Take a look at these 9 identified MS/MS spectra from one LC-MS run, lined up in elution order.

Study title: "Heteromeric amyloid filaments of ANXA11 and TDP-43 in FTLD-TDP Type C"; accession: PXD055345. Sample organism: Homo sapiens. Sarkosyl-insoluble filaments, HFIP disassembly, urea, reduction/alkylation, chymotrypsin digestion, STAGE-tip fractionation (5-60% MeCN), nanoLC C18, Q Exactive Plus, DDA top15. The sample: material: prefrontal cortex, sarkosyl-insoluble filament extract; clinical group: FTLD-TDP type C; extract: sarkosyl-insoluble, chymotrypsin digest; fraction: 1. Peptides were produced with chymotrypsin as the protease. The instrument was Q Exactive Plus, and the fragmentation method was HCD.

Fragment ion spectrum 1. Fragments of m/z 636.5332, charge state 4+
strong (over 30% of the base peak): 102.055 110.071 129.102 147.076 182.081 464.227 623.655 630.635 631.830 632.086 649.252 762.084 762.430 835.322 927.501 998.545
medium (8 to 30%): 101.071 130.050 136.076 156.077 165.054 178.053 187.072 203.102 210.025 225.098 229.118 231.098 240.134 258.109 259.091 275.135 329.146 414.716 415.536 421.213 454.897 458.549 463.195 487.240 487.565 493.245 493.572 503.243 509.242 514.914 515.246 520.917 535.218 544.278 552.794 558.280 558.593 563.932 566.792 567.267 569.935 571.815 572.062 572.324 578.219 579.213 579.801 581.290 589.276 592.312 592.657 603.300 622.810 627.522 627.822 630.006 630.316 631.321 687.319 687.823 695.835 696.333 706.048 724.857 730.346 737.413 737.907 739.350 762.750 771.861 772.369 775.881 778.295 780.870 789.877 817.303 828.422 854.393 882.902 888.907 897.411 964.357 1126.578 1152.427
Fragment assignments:
y1+ +Y	182.081
y4+ +HSG	463.195
y5+ +D	578.219
y6+ +A	649.252
y7+ +E	778.295
y8+ +G	835.322
y9+ +E	964.357
y11+ +ST	1152.427
b9++	566.792
b10++ +E	631.321
b10+++	421.213
b11++ +E	695.835
b11+++	464.227
b12++ +S	739.350
b12+++	493.245
b13++ +T	789.877
b14++ +E	854.393
b14+++	569.935
b15++ +G	882.902
y8-H2O+	817.303
b2-H2O+	240.134
b9-NH3++	558.280
b10-NH3++	622.810
b11-NH3++	687.319
b12-H2O++	730.346
b13-H2O++	780.870
int. GEA	258.109
Q immonium	101.071
E immonium	102.055
H immonium	110.071
Y immonium	136.076
b11-NH3++ 13C	687.823
b11++ 13C	696.333
First choice: KEPERQVQHEESTEGEADHSGY with an M+1 precursor
Assignment confidence: 0.99
Modifications: none
Theoretical neutral mass: 2541.1004 Da

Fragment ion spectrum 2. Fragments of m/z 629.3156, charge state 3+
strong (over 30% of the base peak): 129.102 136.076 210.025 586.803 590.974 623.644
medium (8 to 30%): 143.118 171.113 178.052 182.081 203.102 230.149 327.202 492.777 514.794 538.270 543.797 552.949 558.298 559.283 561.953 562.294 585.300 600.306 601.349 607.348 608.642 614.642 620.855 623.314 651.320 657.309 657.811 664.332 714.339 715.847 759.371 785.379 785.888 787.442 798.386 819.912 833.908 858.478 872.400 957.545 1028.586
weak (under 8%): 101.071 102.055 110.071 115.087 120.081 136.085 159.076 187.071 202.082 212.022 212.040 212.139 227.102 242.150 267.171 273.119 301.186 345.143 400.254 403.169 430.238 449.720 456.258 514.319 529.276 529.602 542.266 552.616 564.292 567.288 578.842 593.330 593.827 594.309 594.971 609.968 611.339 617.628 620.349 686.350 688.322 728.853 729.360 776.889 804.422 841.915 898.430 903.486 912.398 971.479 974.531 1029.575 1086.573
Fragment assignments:
y2+ +PS	203.102
y4+ +RA	430.238
y5+ +E	559.283
y6+ +E	688.322
y7+ +A	759.371
y11++	586.803
y12++ +E	651.320
y13++ +E	715.847
y14+++ +R	529.602
y16+++ +AI	590.974
b2+ +DA	187.071
b4+ +IR	456.258
b5+ +E	585.300
b6+ +E	714.339
b8+ +TG	872.400
b9+ +V	971.479
b10++ +R	564.292
b12++ +AE	664.332
b13++ +E	728.853
y8-NH3+	898.430
y8-NH3++	449.720
y14-NH3++	785.379
y15-NH3++	841.915
b5-H2O+	567.288
b14-NH3++	798.386
b15-NH3++	833.908
a2+	159.076
a6+	686.350
prec-H2O+++	623.314
prec-NH3+++	623.644
E immonium	102.055
b13++ 13C	729.360
First choice: DAIREETGVRAEERAPS
Assignment confidence: 0.99
Modifications: none
Theoretical neutral mass: 1884.9290 Da

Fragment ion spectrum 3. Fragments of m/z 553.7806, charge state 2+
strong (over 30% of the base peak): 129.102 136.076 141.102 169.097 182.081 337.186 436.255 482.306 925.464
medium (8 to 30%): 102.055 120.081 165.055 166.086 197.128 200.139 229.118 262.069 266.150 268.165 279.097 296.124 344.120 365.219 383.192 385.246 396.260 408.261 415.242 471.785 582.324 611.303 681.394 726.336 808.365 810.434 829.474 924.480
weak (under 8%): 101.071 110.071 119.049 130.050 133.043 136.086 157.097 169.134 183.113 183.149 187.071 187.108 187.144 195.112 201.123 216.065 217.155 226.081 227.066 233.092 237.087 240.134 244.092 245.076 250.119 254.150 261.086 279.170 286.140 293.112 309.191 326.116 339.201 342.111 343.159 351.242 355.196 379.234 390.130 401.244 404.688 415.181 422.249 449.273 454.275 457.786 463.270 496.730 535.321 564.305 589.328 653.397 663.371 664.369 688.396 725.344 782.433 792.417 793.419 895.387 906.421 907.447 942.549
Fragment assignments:
y1+ +Y	182.081
y2+ +N	296.124
y8+	906.421
b2+ +KA	200.139
b4+ +PV	396.260
b6+ +GE	582.324
b7+ +V	681.394
b8+ +E	810.434
b9+ +N	924.480
y2-NH3+	279.097
b2-NH3+	183.113
b4-NH3+	379.234
b5-NH3+	436.255
b7-NH3+	664.369
b9-NH3+	907.447
a7+	653.397
int. PVG	254.150
int. APV	268.165
int. VGE	286.140
int. VEN	343.159
int. PVGE	383.192
int. GEVE	415.181
int. PVGEVE	611.303
E immonium	102.055
Y immonium	136.076
First choice: KAPVGEVENY with an M+1 precursor
Assignment confidence: 0.99
Modifications: none
Theoretical neutral mass: 1104.5451 Da

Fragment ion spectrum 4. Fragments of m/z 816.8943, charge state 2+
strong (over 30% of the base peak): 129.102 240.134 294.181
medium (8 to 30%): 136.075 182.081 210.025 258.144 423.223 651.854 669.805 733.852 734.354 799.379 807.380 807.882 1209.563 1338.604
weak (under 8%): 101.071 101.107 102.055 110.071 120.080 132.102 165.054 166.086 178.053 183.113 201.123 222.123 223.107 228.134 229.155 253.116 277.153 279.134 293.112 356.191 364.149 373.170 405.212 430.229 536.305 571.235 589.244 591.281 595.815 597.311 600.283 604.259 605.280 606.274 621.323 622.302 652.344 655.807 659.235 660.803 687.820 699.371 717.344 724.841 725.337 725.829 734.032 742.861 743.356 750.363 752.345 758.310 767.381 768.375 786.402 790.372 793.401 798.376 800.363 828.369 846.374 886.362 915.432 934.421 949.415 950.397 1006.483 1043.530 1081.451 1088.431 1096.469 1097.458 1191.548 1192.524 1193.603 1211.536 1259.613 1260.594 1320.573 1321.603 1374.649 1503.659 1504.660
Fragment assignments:
y1+ +F	166.086
y2+ +K	294.181
y3+ +E	423.223
y4+ +L	536.305
y5+ +Y	699.371
y6+ +S	786.402
y7+ +E	915.432
y8+ +K	1043.530
y10+ +SE	1259.613
y11+ +D	1374.649
y11++	687.820
y12+ +E	1503.659
y12++	752.345
b2+ +KE	258.144
b3+ +D	373.170
b5+ +SE	589.244
b6+ +K	717.344
b7+ +E	846.374
b9+ +SY	1096.469
b10+ +L	1209.563
b10++	605.280
b11+ +E	1338.604
b11++	669.805
b12++ +K	733.852
y2-NH3+	277.153
y3-H2O+	405.212
b2-H2O+	240.134
b5-H2O+	571.235
b7-H2O+	828.369
b10-H2O+	1191.548
b10-NH3+	1192.524
b11-H2O+	1320.573
b11-H2O++	660.803
b12-H2O++	724.841
b12-NH3++	725.337
a1+	101.107
prec-H2O++	807.380
prec-NH3++	807.882
E immonium	102.055
F immonium	120.080
Y immonium	136.075
b12++ 13C	734.354
y12+ 13C	1504.660
First choice: KEDSEKESYLEKF with an M+1 precursor
Assignment confidence: 0.99
Modifications: none
Theoretical neutral mass: 1630.7726 Da

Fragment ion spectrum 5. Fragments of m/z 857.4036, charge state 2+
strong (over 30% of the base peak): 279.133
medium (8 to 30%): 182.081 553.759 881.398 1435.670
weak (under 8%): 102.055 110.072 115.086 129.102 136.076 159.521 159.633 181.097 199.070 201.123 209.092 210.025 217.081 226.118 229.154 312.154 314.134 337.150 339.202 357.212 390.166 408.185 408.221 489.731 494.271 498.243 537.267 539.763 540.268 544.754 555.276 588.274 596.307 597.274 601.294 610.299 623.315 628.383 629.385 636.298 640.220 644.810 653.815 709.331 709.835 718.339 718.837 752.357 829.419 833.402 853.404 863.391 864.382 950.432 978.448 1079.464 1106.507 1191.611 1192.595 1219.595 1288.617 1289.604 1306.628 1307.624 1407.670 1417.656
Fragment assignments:
y1+ +Y	182.081
y2+ +P	279.133
y7+	833.402
b3+ +KLD	357.212
b4+ +H	494.271
b5+ +E	623.315
b6+ +E	752.357
b7+ +E	881.398
b8+ +P	978.448
b8++	489.731
b9+ +Q	1106.507
b9++	553.759
b10+ +L	1219.595
b10++	610.299
b11+ +S	1306.628
b11++	653.815
b12+ +E	1435.670
b12++	718.339
y3-H2O+	390.166
b3-H2O+	339.202
b7-H2O+	863.391
b9-H2O++	544.754
b10-H2O++	601.294
b11-H2O+	1288.617
b11-NH3+	1289.604
b11-H2O++	644.810
b12-H2O+	1417.656
b12-H2O++	709.331
a7+	853.404
a12+	1407.670
int. SE-H2O	199.070
int. LS	201.123
int. SE	217.081
int. PQ	226.118
int. SEP	314.134
int. PQLSE	555.276
E immonium	102.055
H immonium	110.072
Y immonium	136.076
b12-H2O++ 13C	709.835
b12++ 13C	718.837
b11+ 13C	1307.624
First choice: KLDHEEEPQLSEPY
Assignment confidence: 0.99
Modifications: none
Theoretical neutral mass: 1712.7893 Da

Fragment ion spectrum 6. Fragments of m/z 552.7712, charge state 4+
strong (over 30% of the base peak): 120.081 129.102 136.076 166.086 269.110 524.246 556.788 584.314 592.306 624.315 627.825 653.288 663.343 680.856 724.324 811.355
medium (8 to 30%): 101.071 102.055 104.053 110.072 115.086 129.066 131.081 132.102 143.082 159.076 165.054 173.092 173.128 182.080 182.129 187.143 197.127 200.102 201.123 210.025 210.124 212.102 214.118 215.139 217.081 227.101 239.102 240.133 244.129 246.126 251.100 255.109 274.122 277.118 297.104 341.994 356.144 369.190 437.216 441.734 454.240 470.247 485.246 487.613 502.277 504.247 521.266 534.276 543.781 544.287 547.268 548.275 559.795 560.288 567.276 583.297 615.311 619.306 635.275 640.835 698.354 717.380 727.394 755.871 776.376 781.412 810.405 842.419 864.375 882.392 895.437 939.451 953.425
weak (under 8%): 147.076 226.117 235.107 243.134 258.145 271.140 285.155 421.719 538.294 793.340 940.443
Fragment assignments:
y1+ +F	166.086
y3+ +RD	437.216
y4+ +S	524.246
y5+ +E	653.288
y6+ +A	724.324
y7+ +S	811.355
y8+ +A	882.392
y9+ +A	953.425
b2++ +KK	129.102
b7++	421.719
b9++ +QA	521.266
b10++ +A	556.788
b11++ +A	592.306
b12++ +A	627.825
b13++ +A	663.343
b17++	842.419
y5-H2O+	635.275
y7-H2O+	793.340
y8-H2O+	864.375
b11-H2O++	583.297
int. AA-CO	115.086
int. AS-CO	131.081
int. AA	143.082
int. AS	159.076
int. AQ	200.102
int. AAA	214.118
int. ES	217.081
int. AQA	271.140
int. AAAA	285.155
Q immonium	101.071
E immonium	102.055
F immonium	120.081
First choice: KKQQEEAQAAAAAASAESRDF with an M+1 precursor
Assignment confidence: 0.99
Modifications: none
Theoretical neutral mass: 2206.0614 Da

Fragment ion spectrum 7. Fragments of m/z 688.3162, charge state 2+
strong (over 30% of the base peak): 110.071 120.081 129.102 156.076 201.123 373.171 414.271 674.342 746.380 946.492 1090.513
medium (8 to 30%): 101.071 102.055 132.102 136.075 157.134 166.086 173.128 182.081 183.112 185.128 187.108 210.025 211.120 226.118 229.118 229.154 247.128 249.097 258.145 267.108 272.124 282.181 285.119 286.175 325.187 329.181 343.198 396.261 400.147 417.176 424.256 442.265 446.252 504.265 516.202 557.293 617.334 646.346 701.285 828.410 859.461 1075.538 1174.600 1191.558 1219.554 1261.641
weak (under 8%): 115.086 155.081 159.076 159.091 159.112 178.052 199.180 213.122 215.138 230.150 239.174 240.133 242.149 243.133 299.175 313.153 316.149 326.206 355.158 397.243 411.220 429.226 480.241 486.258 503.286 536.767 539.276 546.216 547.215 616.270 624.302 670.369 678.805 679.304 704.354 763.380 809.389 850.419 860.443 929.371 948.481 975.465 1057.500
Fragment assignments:
y1+ +H	156.076
y2+ +E	285.119
y3+ +D	400.147
y4+ +F	547.215
y6+ +PG	701.285
y8+ +PM	929.371
b4+	446.252
b6+ +PM	674.342
b8+ +PG	828.410
b10+ +FD	1090.513
b11+ +E	1219.554
y2-H2O+	267.108
b2-NH3+	211.120
b4-NH3+	429.226
a6+	646.346
a11+	1191.558
prec-H2O++	678.805
prec-NH3++	679.304
int. PGFD	417.176
int. PGFDE	546.216
E immonium	102.055
H immonium	110.071
F immonium	120.081
First choice: ARAFPMPGFDEH with an M+1 precursor
Assignment confidence: 0.99
Modifications: none
Theoretical neutral mass: 1373.6187 Da

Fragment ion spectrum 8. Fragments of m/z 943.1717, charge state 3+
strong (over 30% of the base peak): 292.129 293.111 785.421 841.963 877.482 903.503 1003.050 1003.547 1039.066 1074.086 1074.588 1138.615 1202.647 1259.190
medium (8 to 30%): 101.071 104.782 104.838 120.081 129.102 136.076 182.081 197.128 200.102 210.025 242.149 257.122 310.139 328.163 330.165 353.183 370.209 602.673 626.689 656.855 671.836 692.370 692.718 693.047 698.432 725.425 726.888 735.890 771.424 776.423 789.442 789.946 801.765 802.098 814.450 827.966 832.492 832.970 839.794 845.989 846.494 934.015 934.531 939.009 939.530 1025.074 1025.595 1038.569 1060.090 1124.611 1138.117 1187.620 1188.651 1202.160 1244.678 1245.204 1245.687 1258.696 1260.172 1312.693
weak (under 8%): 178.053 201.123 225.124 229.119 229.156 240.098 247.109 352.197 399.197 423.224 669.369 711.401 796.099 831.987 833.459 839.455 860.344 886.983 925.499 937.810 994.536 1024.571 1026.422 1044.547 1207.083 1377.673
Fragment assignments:
y1+ +Y	182.081
y2+ +Q	310.139
y3+ +L	423.224
b12++	725.425
b13++ +Q	789.442
b14++ +L	845.989
b15++ +D	903.503
b17++ +AQ	1003.050
b18++ +A	1038.569
b19++ +A	1074.086
b20++ +Q	1138.117
b22++ +QL	1258.696
y2-H2O+	292.129
y2-NH3+	293.111
b17-NH3++	994.536
Q immonium	101.071
Y immonium	136.076
b13++ 13C	789.946
b14++ 13C	846.494
b17++ 13C	1003.547
b18++ 13C	1039.066
b19++ 13C	1074.588
b20++ 13C	1138.615
b22++ 13C	1259.190
First choice: LRITPTQQQRQVQLDAQAAQQLQY with an M+2 precursor
Assignment confidence: 0.85
Next best: LRITPTQQQRQVQLDAQAAQ[Deamidated]QLQY with an M+1 precursor, 0.05; LRITPTQQQRQVQLDAQAAQQ[Deamidated]LQY with an M+1 precursor, 0.05
A deamidated peptide is hard to tell from a heavier isotope of the unmodified one.
Modifications: none
Theoretical neutral mass: 2824.4944 Da

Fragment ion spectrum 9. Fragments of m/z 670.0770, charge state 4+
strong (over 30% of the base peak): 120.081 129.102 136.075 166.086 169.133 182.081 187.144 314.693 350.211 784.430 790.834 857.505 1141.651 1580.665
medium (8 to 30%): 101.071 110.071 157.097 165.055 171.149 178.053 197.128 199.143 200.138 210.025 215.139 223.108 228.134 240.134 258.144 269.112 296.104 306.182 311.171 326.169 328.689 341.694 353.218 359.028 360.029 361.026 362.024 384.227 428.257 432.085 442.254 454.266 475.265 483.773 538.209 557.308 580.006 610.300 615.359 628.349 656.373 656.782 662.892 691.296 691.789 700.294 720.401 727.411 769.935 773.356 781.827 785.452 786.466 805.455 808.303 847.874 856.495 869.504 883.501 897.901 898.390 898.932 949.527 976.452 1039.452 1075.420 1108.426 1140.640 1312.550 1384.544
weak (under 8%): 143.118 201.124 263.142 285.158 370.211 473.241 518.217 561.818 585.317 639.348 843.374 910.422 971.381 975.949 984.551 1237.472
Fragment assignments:
y1+ +Y	182.081
y2+ +S	269.112
y7+	808.303
y8+ +Y	971.381
y9+ +H	1108.426
y10+ +E	1237.472
y11+ +F	1384.544
y13+ +PV	1580.665
y13++	790.834
y15++ +TL	897.901
y17++ +GV	975.949
b2+ +AK	200.138
b5+ +KDN	557.308
b6+ +V	656.373
b6++	328.689
b7+ +A	727.411
b8+ +G	784.430
b9+ +V	883.501
b9++	442.254
b10+ +T	984.551
y13-H2O++	781.827
b6-NH3+	639.348
b10-H2O++	483.773
int. VAG	228.134
int. GVT-H2O	240.134
int. GVT	258.144
int. NVA	285.158
int. PVFE	473.241
int. PVFEH	610.300
int. PVFEHY	773.356
H immonium	110.071
F immonium	120.081
Y immonium	136.075
y17++ 13C	976.452
First choice: AKKDNVAGVTLPVFEHYHEGTDSY
Assignment confidence: 0.98
Modifications: none
Theoretical neutral mass: 2676.2820 Da